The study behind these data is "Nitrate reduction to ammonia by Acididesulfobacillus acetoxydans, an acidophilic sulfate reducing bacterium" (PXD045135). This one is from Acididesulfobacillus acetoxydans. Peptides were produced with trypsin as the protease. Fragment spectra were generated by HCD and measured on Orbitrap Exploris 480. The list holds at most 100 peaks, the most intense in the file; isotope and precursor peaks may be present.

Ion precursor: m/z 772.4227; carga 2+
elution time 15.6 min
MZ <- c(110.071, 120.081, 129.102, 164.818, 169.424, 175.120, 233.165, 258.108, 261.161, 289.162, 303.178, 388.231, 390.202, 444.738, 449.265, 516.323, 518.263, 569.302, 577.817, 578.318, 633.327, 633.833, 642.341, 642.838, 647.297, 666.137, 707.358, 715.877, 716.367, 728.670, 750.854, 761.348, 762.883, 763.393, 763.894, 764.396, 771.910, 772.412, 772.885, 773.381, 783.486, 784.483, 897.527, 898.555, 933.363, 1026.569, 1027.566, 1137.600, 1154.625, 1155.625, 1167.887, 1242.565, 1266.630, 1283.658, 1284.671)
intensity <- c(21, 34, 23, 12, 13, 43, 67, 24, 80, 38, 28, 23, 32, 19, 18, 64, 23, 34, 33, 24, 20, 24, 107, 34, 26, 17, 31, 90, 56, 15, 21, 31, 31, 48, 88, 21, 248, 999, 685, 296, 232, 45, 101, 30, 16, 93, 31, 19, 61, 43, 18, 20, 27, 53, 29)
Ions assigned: 120.081 -> F immonium, 175.120 -> y_1, 233.165 -> a_2, 258.108 -> int. EQ, 261.161 -> b_2, 289.162 -> y_2, 388.231 -> y_3, 390.202 -> b_3, 449.265 -> y_8^2, 516.323 -> y_4, 518.263 -> b_4, 569.302 -> y_10-NH3^2, 577.817 -> y_10^2, 578.318 -> y_10^2 13C, 633.327 -> y_11-H2O^2, 633.833 -> y_11-NH3^2, 642.341 -> y_11^2, 642.838 -> y_11^2 13C, 647.297 -> b_5, 707.358 -> y_12-NH3^2, 715.877 -> y_12^2, 761.348 -> b_6, 763.894 -> parent-NH3^2, 764.396 -> parent-NH3^2 13C, 772.412 -> parent^2, 783.486 -> y_7, 784.483 -> y_7 13C, 897.527 -> y_8, 1026.569 -> y_9, 1027.566 -> y_9 13C, 1137.600 -> y_10-NH3, 1154.625 -> y_10, 1155.625 -> y_10 13C, 1266.630 -> y_11-NH3, 1283.658 -> y_11, 1284.671 -> y_11 13C
Interpretation: IFEQENPGIKVNR (confident)
Calculated mass: 1542.8154 Da | Mass error: +10.0 ppm | Intensity explained: 63% | From protein: Bacterial extracellular solute-binding protein (DEACI_0577, A0A8S0XBP5) | Residues: 65-77 | Protein's organism: Acididesulfobacillus acetoxydans